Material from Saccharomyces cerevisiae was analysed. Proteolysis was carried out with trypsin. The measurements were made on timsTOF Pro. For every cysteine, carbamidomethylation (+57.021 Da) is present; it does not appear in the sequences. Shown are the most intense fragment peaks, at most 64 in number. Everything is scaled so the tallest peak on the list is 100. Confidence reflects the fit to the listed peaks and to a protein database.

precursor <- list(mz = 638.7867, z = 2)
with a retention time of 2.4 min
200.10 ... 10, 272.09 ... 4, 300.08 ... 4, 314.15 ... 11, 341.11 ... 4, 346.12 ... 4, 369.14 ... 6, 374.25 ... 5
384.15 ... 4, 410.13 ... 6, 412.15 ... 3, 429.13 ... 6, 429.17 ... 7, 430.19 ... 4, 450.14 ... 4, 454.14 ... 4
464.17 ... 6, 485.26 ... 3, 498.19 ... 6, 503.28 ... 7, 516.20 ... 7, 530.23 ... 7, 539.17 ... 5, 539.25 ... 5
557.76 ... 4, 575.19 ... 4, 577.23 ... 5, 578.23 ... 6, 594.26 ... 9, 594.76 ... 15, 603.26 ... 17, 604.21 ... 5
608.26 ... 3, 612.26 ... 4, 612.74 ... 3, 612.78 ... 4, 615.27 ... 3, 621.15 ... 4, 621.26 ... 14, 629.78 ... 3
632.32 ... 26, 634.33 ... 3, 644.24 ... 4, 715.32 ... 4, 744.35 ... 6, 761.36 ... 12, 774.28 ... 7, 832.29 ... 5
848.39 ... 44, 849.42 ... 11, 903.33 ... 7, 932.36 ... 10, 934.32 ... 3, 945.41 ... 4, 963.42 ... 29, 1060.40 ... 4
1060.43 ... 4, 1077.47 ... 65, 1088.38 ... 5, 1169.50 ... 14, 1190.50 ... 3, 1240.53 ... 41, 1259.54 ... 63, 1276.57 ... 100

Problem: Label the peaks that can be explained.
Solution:
503.28  y(4)
632.32  y(5) +E
761.36  y(6) +E
848.39  y(7) +S
963.42  y(8) +D
1077.47  y(9) +N
603.26  y(10)(2+) +Q
200.10  b(2) +AQ
314.15  b(3) +N
429.17  b(4) +D
516.20  b(5) +S
774.28  b(7) +EE
903.33  b(8) +E
945.41  y(8)-18
1060.43  y(9)-17
530.23  y(9)-18(2+)
594.26  y(10)-18(2+)
594.76  y(10)-17(2+)
412.15  b(4)-17
498.19  b(5)-18
629.78  precursor-18(2+)
1276.57  precursor

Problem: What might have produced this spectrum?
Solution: AQNDSEEEQVK, probability 0.99

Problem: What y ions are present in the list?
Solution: y4, y5, y6, y7, y8, y9 and y10.

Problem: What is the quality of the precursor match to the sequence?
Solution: Computed m/z 638.7862, giving +0.8 ppm error.

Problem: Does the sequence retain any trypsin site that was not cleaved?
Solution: Missed sites: 0.